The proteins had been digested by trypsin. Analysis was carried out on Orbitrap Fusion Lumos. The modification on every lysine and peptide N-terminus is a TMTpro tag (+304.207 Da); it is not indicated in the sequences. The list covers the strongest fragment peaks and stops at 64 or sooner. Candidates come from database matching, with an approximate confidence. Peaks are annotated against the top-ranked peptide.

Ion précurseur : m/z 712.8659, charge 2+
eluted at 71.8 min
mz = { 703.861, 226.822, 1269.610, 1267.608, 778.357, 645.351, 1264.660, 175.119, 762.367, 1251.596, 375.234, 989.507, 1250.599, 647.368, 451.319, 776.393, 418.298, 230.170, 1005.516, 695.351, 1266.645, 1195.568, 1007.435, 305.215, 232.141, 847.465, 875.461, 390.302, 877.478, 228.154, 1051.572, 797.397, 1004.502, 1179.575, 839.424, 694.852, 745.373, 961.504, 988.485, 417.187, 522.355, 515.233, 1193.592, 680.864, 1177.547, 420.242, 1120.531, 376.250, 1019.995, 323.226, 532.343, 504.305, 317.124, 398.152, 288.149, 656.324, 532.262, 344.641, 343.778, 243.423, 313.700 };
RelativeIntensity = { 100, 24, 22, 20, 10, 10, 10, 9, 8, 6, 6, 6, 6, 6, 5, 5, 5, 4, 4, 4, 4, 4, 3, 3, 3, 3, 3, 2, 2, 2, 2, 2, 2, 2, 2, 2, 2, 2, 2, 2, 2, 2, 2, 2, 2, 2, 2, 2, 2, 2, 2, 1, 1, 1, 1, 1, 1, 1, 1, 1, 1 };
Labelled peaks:
| m/z | ion |
|---|---|
| 175.119 | y(1) +R |
| 232.141 | y(2) +G |
| 532.262 | y(4) +NW |
| 1007.435 | y(8) |
| 418.298 | b(1) +L |
| 532.343 | b(2) +N |
| 647.368 | b(3) +D |
| 1193.592 | b(7) |
| 515.233 | y(4)-NH3 |
| 776.393 | b(4)-H2O |
| 875.461 | b(5)-H2O |
| 989.507 | b(6)-H2O |
| 390.302 | a(1) |
| 680.864 | precursor-CH4SO^2 |
| 703.861 | precursor-H2O^2 |
| 305.215 | cleaved tag |
Sequences that fit: {"LNDM(ox)VNWGR": "99%"}
Monoisotopic mass: 1423.7203 Da
Bonds covered: 6 of 8
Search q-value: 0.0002
Measured neutral mass: 1423.717 Da
Residues whose order the peaks leave open: M4-V5, N6-W7